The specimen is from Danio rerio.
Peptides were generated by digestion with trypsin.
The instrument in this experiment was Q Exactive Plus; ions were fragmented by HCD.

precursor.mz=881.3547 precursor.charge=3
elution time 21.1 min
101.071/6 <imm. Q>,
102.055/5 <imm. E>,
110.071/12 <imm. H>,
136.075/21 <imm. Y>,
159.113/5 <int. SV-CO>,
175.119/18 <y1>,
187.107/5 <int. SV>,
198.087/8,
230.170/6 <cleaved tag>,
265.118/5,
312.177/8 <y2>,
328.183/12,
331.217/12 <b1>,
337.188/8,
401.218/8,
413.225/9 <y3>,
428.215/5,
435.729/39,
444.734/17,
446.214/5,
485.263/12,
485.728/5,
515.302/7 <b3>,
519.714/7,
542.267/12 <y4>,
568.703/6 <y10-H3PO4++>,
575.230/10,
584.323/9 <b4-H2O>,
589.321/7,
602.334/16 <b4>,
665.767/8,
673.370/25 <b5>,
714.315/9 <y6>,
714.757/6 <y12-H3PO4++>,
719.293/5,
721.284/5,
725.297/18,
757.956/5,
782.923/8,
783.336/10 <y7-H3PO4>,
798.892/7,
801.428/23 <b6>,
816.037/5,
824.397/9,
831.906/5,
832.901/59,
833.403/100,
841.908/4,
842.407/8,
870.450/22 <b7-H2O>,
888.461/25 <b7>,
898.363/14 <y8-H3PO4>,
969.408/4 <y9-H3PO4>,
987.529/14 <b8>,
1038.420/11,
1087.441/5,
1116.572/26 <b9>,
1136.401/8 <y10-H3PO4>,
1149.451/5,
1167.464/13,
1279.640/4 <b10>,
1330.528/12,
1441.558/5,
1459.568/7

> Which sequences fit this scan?
[+229.1629]-TPSSAQSVEYES[+79.9663]ADS[+79.9663]GDETHR [confident, 99%]

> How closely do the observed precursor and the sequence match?
The mass error is +0.1 ppm, as the calculated m/z is 881.3547.

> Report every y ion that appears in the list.
y1, y2, y3, y4 and y6.

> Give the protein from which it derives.
Uncharacterized protein isoform X1 (LOC103911012, A0AB32TTH6), residues 44 to 64 (other genes whose proteins hold it: 5).